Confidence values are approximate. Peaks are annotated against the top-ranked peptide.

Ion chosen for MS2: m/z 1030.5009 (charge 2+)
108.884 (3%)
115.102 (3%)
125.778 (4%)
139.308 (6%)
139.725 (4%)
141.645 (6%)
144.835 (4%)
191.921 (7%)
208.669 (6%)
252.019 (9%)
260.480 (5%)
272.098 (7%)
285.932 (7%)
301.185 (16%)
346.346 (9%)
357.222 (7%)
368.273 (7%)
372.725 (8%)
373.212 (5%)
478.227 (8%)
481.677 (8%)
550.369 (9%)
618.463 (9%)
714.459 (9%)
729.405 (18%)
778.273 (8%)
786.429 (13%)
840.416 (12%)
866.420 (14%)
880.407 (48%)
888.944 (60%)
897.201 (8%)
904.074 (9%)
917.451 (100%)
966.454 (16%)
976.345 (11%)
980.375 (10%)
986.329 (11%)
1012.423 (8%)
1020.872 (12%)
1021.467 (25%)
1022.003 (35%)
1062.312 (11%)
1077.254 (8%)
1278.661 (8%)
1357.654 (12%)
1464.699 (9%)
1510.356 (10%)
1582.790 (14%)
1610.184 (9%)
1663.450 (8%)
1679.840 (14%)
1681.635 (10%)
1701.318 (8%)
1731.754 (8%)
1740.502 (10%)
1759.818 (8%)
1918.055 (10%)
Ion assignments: 301.185 y3; 478.227 b5; 729.405 y7; 786.429 y8; 840.416 y17^2; 880.407 b18^2; 888.944 y18^2; 917.451 y19^2; 1022.003 p-NH3^2; 1357.654 y14; 1582.790 y16; 1679.840 y17; 1759.818 b18
Interpretation: PEGPPPQGGNQSQGPPPHPGK [90%]
Modifications: none
Monoisotopic mass: 2058.9872 Da
Mass error: +0.0 ppm
Cleavages seen: 8 of 20

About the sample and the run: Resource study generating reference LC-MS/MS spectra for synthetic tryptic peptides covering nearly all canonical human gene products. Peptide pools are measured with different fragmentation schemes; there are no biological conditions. Recorded for this sample: run type: standard. The technique used to fragment the peptides was HCD. Source: synthetic peptides.